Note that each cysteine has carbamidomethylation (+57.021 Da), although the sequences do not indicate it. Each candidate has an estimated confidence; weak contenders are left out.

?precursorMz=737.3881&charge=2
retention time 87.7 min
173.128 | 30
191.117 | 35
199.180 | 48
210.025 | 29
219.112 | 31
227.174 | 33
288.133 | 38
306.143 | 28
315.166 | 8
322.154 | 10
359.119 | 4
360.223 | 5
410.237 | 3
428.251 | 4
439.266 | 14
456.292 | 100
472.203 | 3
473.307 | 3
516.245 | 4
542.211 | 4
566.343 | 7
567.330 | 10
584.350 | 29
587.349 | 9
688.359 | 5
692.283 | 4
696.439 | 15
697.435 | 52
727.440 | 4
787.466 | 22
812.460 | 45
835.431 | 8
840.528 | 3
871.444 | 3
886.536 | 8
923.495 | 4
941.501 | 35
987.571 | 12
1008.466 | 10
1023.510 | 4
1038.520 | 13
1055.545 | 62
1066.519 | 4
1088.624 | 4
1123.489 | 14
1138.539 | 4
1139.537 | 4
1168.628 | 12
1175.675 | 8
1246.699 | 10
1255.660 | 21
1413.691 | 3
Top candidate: AFSLNEDLQPALR (confident)
Modifications: none
Elemental formula: C65H104N18O21
Theoretical neutral mass: 1472.7623 Da
Precursor error: -0.5 ppm
Share of listed intensity explained: 61%
Protein match: Complement C5 isoform X1 (c5, A0A1S3PRG9)
Residues the ladder does not order: A1-F2, P10-R13
Matched peaks:
- a2, 191.117
- b2, 219.112
- b3-H2O, 288.133
- b3, 306.143
- SLN internal, 315.166
- NED internal, 359.119
- LQPA internal, 410.237
- y4-NH3, 439.266
- y4, 456.292
- LNED internal, 472.203
- b5-NH3, 516.245
- y5, 584.350
- y6, 697.435
- y7, 812.460
- y8-H2O, 923.495
- y8, 941.501
- y9-NH3, 1038.520
- y9, 1055.545
- y10, 1168.628
- y11, 1255.660

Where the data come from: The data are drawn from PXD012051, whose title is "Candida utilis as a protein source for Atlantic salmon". The analysed material came from Salmo salar. Experimental condition: material: blood plasma. Proteolysis was carried out with trypsin. The mass spectrometer used for acquisition was Q Exactive.